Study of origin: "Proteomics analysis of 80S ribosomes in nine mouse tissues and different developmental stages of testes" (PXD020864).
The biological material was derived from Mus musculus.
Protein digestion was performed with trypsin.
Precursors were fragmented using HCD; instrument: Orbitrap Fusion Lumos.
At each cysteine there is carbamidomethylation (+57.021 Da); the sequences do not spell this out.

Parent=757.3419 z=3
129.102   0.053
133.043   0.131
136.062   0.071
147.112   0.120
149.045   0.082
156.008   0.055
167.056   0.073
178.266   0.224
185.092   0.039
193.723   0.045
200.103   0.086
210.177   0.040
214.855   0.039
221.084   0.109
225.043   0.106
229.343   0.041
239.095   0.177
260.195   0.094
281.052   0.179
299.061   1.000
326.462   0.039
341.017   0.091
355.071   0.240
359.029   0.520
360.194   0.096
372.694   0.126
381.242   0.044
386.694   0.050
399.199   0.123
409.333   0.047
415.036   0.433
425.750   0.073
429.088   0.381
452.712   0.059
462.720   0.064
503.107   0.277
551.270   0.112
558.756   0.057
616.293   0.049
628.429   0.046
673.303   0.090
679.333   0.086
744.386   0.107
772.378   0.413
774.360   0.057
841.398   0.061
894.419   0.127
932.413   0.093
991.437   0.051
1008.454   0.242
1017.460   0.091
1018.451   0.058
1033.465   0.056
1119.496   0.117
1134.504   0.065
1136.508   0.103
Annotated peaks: y1-H2O (129.102), a1 (133.043), y1 (147.112), y2 (260.195), b7++ (386.694), y4 (551.270), b10-H2O++ (558.756), b5 (616.293), b6 (673.303), y5 (679.333), a7 (744.386), b7 (772.378), y7 (894.419), b8 (932.413), y8-NH3 (991.437), y8 (1008.454), b9 (1033.465), y9-NH3 (1119.496), b10 (1134.504), y9 (1136.508)
Plausible peptides:
1. CLRGEGVCTTQNSQQCMLK, probability 0.99
Molecular formula: C88H152N30O32S4 | Error: -1.5 ppm | Bond coverage: 12 of 18 | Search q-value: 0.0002 | Protein: Acrosomal protein SP-10 (Acrv1, P50289) | Position in protein: 198-216 | Organism: Mus musculus | Residues whose order the peaks leave open: C1-E5, S13-Q14, C16-M17